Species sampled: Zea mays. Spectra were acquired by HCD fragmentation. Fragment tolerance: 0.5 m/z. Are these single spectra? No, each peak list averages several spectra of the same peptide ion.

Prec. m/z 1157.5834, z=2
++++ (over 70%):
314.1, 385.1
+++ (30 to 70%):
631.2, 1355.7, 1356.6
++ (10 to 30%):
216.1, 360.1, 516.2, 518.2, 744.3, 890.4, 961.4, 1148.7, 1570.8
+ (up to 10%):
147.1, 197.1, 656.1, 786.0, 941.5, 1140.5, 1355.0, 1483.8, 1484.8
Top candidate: (ac)-ATVAMDISKPTPVASGDEAAAAAK
Probability: 0.90
Close rivals: -
PTMs: acetylation on the N-terminus
Formula: C98H164N26O36S
Calculated mass: 2313.1522 Da
Order taken from the database: A1-V3, D6-I7, P10-V13, S15-A20
Peak labels: 147.1 -> y1, 360.1 -> y4, 890.4 -> y10, 961.4 -> y11, 1355.7 -> y15, 1483.8 -> y16, 1570.8 -> y17, 786.0 -> y17²⁺, 314.1 -> b3, 385.1 -> b4, 516.2 -> b5, 744.3 -> b7, 197.1 -> b2-H2O, 941.5 -> b9-H2O, 631.2 -> b6 or y7, 1148.7 -> precursor-H2O²⁺, 1356.6 -> y15+i, 1484.8 -> y16+i